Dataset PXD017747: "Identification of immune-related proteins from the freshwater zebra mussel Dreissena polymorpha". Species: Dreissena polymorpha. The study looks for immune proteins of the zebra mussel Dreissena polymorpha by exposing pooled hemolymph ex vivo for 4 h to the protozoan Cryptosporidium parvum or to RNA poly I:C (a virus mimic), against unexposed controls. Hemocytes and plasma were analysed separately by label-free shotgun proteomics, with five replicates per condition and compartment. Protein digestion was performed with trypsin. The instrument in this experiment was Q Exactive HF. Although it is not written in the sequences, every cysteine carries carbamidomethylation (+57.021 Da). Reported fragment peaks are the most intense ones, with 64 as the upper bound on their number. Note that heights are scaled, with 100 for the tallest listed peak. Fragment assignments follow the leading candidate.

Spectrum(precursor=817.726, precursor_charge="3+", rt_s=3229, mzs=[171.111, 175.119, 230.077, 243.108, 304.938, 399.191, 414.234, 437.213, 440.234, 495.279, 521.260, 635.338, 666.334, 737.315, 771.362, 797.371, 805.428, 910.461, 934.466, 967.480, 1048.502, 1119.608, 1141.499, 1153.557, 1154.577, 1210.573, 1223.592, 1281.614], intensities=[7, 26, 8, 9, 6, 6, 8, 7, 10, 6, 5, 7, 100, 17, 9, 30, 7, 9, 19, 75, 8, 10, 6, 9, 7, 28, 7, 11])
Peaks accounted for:
  175.119 y1
  440.234 y3
  666.334 y5
  797.371 y6
  399.191 y6++
  910.461 y7
  967.480 y8
  1153.557 y9
  1210.573 y10
  1281.614 y11
  171.111 b2
  437.213 b4
  737.315 b7
  771.362 b15++
  1223.592 b12-H2O
  230.077 internal ND
Top candidate: GLEHNDAKGFTAGWGLMPEQHR
Confidence: secure
PTMs: none
Calculated monoisotopic mass: 2450.1550 Da
Share of listed intensity explained: 78%
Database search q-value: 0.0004
Protein match: C3/C5 convertase (DPMN_149684, A0A9D4J5J2)